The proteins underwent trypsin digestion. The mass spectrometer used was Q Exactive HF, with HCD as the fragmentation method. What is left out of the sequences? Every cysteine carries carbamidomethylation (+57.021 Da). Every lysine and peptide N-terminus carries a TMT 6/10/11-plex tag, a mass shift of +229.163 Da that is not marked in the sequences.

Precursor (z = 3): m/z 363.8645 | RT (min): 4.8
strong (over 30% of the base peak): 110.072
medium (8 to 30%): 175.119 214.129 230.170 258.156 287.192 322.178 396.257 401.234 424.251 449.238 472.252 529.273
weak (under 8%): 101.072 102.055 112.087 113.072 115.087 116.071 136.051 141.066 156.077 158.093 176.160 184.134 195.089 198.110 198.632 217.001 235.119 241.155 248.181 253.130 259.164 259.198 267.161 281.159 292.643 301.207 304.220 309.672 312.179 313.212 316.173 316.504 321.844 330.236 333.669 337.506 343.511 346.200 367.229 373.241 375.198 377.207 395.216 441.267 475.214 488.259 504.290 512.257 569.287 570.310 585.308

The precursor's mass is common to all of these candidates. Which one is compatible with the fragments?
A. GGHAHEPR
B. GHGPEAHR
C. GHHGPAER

Candidate C: GHHGPAER.

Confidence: confident, 99%
Fragment matches: imm E at 102.055, imm H at 110.072, imm R-NH3 at 112.087, y1-NH3 at 158.093, y1 at 175.119, internal HG at 195.089, intact tag at 230.170, a1 at 259.198, b3 2+ at 281.159, b1 at 287.192, b4 2+ at 309.672, y6 2+ at 333.669, y3 at 375.198, a2 at 396.257, b2 at 424.251, y4 at 472.252, y5 at 529.273